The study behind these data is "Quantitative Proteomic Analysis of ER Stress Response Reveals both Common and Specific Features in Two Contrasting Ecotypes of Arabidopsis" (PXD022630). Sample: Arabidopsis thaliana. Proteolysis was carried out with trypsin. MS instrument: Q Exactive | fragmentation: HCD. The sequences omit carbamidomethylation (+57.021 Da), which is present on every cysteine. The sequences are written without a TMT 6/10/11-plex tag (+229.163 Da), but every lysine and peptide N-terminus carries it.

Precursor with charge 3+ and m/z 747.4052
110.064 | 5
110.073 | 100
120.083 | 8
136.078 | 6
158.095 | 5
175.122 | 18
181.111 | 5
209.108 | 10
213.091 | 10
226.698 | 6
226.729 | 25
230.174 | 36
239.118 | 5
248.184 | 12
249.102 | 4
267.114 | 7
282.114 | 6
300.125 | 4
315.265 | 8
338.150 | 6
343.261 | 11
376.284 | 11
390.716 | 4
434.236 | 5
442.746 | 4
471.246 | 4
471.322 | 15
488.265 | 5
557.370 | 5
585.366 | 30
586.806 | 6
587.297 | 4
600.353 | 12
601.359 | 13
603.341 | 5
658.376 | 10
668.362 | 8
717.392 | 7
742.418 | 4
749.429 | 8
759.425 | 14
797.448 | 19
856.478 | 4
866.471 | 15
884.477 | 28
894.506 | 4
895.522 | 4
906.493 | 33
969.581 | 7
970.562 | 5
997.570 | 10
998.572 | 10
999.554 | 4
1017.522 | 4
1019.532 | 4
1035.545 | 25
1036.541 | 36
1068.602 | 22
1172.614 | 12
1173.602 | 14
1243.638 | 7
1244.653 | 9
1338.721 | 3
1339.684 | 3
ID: IQNPDSIAHEFTGLQANR
Probability: 0.99
Chemical formula: C94[13C]4H155N28[15N]O31
Calculated monoisotopic mass: 2239.1548 Da
Bonds covered: 14 of 17
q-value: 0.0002
Precursor neutral mass: 2239.194 Da
Fragment matches:
110.073: H immonium
120.083: F immonium
158.095: y1-NH3
175.122: y1
181.111: int(AH-CO)
209.108: int(AH)
213.091: int(PD)
230.174: whole tag
239.118: int(HE-CO)
249.102: int(HE-H2O)
267.114: int(HE)
282.114: int(PDS-H2O)
300.125: int(PDS)
315.265: a1
338.150: int(AHE)
343.261: b1
471.246: y4-NH3
471.322: b2
488.265: y4
557.370: a3
585.366: b3
586.806: y10²⁺
587.297: y10²⁺ iso1
601.359: y5
603.341: b9²⁺
658.376: y6
759.425: y7
797.448: b5
856.478: a6
866.471: b6-H2O
884.477: b6
906.493: y8
969.581: a7
997.570: b7
998.572: b7 iso1
1017.522: y9-H2O
1035.545: y9
1068.602: b8
1172.614: y10
1173.602: y10 iso1
1243.638: y11
1244.653: y11 iso1
1338.721: y12-H2O
1339.684: y12-NH3